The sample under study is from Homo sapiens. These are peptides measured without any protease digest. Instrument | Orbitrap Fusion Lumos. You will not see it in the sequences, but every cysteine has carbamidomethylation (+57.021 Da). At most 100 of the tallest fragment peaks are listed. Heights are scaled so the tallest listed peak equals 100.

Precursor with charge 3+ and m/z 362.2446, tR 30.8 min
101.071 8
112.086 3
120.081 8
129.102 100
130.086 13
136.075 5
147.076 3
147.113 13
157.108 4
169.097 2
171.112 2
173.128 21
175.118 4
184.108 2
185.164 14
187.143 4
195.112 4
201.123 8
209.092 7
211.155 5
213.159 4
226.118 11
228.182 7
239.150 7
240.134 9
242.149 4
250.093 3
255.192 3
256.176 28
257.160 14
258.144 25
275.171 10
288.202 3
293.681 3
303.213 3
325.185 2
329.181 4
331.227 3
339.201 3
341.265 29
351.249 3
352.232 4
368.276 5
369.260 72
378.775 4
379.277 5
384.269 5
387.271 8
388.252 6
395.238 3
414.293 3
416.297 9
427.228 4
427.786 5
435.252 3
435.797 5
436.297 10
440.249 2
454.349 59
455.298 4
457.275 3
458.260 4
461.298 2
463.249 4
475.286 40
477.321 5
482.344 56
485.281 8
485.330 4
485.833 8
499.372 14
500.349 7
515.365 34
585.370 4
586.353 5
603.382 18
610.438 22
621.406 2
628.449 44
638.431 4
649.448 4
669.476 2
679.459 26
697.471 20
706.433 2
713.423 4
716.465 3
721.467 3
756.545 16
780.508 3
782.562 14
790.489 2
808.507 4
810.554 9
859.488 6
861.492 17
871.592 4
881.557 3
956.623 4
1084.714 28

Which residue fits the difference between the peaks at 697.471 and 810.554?
The gap comes to 113.083. The residue that fits is leucine or isoleucine (L/I), residue mass 113.084.

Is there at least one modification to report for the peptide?
No, nothing to report.

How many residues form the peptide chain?
The peptide has 9 residues.

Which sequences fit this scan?
RVLLKSLQK (prob. 99%)

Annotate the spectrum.
129.102 -> y1-H2O | 369.260 -> b3 | 454.349 -> a4 | 482.344 -> b4 | 475.286 -> y4 | 341.265 -> a3 | 256.176 -> b2 | 1084.714 -> prec | 679.459 -> b6-H2O | 258.144 -> y2-NH3 | 610.438 -> b5 | 173.128 -> internal-SL-CO | 697.471 -> b6 | 603.382 -> y5 | 257.160 -> y2-H2O | 782.562 -> a7 | 185.164 -> internal-VL-CO | 147.113 -> y1 | 130.086 -> y1-NH3 | 275.171 -> y2 | 810.554 -> b7 | 120.081 -> b2-NH3++ | 101.071 -> imm(Q) | 201.123 -> internal-SL | 239.150 -> b2-NH3 | 228.182 -> a2 | 388.252 -> y3 | 586.353 -> y5-NH3 | 329.181 -> internal-SLQ | 458.260 -> y4-NH3 | 585.370 -> y5-H2O | 242.149 -> internal-LQ | 352.232 -> b3-NH3 | 213.159 -> internal-VL | 351.249 -> b3-H2O | 112.086 -> imm(R-NH3) | 457.275 -> y4-H2O | 716.465 -> y6 | 293.681 -> y5-NH3++ | 669.476 -> a6 | 461.298 -> b8-NH3++

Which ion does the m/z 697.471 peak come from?
m/z 697.471 is labelled b6, which refers to the first 6 residues (RVLLKS), charge 1+.

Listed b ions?
b2, b3, b4, b5, b6 and b7.

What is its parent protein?
Protein farnesyltransferase/geranylgeranyltransferase type-1 subunit alpha (FNTA, P49354), residues 138 to 146.